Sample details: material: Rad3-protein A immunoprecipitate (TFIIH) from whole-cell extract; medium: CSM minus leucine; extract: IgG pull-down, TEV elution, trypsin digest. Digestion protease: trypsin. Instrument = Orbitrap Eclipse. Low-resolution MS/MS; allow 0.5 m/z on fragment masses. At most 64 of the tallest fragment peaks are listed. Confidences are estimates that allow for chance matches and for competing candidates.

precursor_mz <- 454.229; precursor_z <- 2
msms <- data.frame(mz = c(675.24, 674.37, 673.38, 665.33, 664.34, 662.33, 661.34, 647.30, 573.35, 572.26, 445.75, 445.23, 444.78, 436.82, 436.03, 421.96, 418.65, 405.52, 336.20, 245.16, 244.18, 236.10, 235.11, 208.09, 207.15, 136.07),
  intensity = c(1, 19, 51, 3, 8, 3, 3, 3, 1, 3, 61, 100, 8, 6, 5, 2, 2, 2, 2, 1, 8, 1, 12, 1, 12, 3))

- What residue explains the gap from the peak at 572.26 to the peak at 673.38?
  The two peaks differ by 101.12; this matches threonine (T), residue mass 101.05.

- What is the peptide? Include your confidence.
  {"AYTDNVPK": "98%"}

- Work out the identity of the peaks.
  244.18 (y(2)), 572.26 (y(5)), 673.38 (y(6)), 235.11 (b(2)), 336.20 (b(3)), 664.34 (b(6)), 647.30 (b(6)-NH3), 207.15 (a(2)), 445.23 (p-H2O++), 136.07 (imm Y), 573.35 (y(5) M+1), 665.33 (b(6) M+1), 674.37 (y(6) M+1)